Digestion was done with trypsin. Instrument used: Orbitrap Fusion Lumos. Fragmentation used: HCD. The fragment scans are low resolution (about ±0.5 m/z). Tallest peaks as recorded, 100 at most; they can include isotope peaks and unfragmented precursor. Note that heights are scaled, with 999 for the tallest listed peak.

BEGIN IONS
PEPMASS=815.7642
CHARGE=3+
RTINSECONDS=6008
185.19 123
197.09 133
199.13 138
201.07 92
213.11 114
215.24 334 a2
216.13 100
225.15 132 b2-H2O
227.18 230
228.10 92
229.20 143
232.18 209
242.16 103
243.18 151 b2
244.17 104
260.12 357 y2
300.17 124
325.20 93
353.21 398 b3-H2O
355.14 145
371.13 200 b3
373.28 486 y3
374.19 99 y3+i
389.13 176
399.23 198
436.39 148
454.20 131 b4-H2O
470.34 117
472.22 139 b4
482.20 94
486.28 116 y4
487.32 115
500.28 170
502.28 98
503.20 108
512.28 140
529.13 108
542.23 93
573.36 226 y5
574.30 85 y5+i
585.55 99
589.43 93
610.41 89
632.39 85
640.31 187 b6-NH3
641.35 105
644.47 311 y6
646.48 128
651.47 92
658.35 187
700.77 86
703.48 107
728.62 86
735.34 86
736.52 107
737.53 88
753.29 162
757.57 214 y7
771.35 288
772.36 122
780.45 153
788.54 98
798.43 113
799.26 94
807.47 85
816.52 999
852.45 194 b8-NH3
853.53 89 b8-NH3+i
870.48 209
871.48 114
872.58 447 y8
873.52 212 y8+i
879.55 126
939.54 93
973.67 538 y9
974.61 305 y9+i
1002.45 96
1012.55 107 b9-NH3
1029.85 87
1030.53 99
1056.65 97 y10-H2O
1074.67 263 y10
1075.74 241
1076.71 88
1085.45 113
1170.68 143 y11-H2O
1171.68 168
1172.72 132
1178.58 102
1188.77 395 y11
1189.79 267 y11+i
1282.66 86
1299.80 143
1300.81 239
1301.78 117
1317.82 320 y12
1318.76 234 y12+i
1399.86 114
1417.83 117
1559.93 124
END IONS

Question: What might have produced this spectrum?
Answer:
1) ELQTNALVC[Carbamidomethyl]VENTTDLASILIK, probability 0.90

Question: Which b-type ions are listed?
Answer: b2, b3 and b4.